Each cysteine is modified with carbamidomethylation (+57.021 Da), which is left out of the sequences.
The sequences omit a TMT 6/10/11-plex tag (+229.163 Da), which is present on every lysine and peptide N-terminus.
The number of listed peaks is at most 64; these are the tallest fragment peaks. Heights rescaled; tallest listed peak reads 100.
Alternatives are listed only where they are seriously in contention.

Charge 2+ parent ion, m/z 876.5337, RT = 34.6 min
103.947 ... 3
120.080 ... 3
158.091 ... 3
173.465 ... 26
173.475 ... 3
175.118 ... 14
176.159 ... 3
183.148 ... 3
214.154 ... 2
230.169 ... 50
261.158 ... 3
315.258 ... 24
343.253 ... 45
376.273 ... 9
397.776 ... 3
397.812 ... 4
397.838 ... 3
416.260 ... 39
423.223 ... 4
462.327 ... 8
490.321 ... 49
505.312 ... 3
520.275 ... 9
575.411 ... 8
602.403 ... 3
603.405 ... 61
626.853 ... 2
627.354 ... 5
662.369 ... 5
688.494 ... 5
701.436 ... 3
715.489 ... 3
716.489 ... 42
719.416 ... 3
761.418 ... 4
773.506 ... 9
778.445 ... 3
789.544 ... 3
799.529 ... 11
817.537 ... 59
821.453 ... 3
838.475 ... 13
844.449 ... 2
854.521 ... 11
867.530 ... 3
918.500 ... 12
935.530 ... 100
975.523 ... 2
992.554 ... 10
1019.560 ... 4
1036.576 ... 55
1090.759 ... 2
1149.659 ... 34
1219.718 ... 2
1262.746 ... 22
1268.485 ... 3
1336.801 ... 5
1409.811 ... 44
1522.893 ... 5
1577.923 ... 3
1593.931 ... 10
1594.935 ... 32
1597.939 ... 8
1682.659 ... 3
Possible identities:
  IFLITPPPLDQIR - 0.99
Formula: C81[13C]4H139N18[15N]O20
Error: -1.1 ppm
Share of listed intensity explained: 79%
Cleavages seen: 8 of 12
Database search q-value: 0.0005
Organism: Chaetomium thermophilum
Precursor neutral mass: 1751.053 Da
Residues whose order the peaks leave open: P7-D10, Q11-I12
Annotation:
175.118,y1
416.260,y3
838.475,y7
935.530,y8
1036.576,y9
1149.659,y10
1262.746,y11
1409.811,y12
343.253,b1
490.321,b2
603.405,b3
716.489,b4
817.537,b5
1336.801,b10
158.091,y1-NH3
821.453,y7-NH3
918.500,y8-NH3
799.529,b5-H2O
315.258,a1
462.327,a2
575.411,a3
688.494,a4
789.544,a5
867.530,p-H2O++
261.158,FL internal
423.223,PPLD internal
520.275,PPPLD internal
120.080,Imm-F
230.169,tag ion

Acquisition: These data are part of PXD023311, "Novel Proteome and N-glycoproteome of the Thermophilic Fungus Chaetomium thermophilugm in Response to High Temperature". The sample material stems from Thermochaetoides thermophila. Recorded for this sample: strain: CGMCC 3.17990; material: mycelium; medium: CCM medium; time: 3 days growth; temperature: 30, 50 and 55 °C mixed in one TMT set; fraction: 16. The proteins underwent trypsin digestion. Fragment spectra were generated by HCD and measured on Q Exactive Plus.